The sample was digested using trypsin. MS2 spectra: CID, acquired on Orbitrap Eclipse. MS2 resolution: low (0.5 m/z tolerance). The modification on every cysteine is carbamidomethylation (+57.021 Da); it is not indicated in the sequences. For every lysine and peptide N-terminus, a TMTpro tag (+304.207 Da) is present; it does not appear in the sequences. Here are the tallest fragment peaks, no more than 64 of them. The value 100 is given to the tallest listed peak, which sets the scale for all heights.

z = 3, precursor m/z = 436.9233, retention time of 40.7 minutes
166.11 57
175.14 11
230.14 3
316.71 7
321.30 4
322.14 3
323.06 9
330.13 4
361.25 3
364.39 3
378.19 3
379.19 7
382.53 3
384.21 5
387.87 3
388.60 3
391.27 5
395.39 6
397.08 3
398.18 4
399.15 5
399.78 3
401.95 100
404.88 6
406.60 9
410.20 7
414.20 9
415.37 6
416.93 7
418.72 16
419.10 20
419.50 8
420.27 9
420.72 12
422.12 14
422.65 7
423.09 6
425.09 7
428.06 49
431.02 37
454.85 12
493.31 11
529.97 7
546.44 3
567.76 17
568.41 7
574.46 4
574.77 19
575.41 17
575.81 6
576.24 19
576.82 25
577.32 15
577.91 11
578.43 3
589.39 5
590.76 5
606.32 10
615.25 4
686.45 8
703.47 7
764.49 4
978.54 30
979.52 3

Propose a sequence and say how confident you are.
STIASVDRR
Conf.: confident

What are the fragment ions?
166.11: y2(2+), 175.14: y1, 316.71: y5(2+), 431.02: parent-H2O(3+), 493.31: b2, 567.76: b8(2+), 606.32: b3, 703.47: y6, 764.49: b5, 978.54: b7, 979.52: b7 M+1

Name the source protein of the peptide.
Putative integral membrane protein (KY5_3827, A0A291QBL3), residues 179 to 187.

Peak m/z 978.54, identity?
At m/z 978.54 the ion is b7, which denotes the first 7 residues (STIASVD), charge 1+.

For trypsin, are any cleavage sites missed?
The peptide has 1, after R8.

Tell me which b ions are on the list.
b2, b3, b5, b7 and b8.